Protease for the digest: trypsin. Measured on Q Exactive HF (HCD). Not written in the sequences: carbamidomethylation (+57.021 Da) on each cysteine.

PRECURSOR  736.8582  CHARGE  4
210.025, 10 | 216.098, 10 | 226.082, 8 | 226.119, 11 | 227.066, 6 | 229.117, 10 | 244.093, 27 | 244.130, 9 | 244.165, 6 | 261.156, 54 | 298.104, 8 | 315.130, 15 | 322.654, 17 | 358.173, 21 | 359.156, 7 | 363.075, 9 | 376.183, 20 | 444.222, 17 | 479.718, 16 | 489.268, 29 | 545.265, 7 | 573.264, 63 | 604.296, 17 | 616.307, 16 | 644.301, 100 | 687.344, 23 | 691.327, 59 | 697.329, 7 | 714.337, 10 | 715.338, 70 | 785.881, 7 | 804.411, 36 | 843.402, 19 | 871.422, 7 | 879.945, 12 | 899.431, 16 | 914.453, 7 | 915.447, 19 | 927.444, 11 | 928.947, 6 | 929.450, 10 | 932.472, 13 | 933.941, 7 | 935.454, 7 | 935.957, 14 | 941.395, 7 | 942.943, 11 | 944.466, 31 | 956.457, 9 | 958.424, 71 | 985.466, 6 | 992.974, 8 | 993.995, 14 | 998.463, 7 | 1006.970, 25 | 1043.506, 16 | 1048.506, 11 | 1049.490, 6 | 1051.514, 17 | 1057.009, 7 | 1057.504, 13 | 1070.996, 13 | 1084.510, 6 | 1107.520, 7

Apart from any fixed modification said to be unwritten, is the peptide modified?
No, none to report.

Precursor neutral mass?
(m/z − 1.00728) × 4 = 2943.404 Da.

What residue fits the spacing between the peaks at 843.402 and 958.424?
Between the peaks lies a gap of 115.022, matching aspartate (D), for which the residue mass is 115.027.

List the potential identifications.
RSAEEAAQDVENLRNNSQQLSDLDNK
Confidence: 99%

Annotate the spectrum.
  216.098 internal-SQ
  229.117 internal-VE
  244.093 internal-QD
  244.130 y2-NH3+
  261.156 y2+
  315.130 internal-AQD
  322.654 b6++
  358.173 b7++
  359.156 y3-NH3+
  376.183 y3+
  444.222 b4+
  479.718 b9++
  489.268 y4+
  573.264 b5+
  604.296 y5+
  616.307 a6+
  644.301 b6+
  687.344 a7+
  691.327 y6+
  697.329 b7-H2O+
  714.337 b19+++
  715.338 b7+
  804.411 y7+
  843.402 b8+
  871.422 y15-NH3++
  879.945 y15++
  899.431 b16++
  914.453 y8-H2O+
  915.447 y8-NH3+
  932.472 y8+
  933.941 b17-H2O++
  935.454 y16-H2O++
  935.957 y16-NH3++
  941.395 b9-NH3+
  942.943 b17++
  944.466 y16++
  958.424 b9+
  993.995 y17++
  998.463 b18-NH3++
  1006.970 b18++
  1043.506 y9-NH3+
  1051.514 y18++
  1057.504 b10+
  1070.996 b19++

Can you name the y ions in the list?
y2, y3, y4, y5, y6, y7, y8, y15, y16, y17 and y18.

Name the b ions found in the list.
b4, b5, b6, b7, b8, b9, b10, b16, b17, b18 and b19.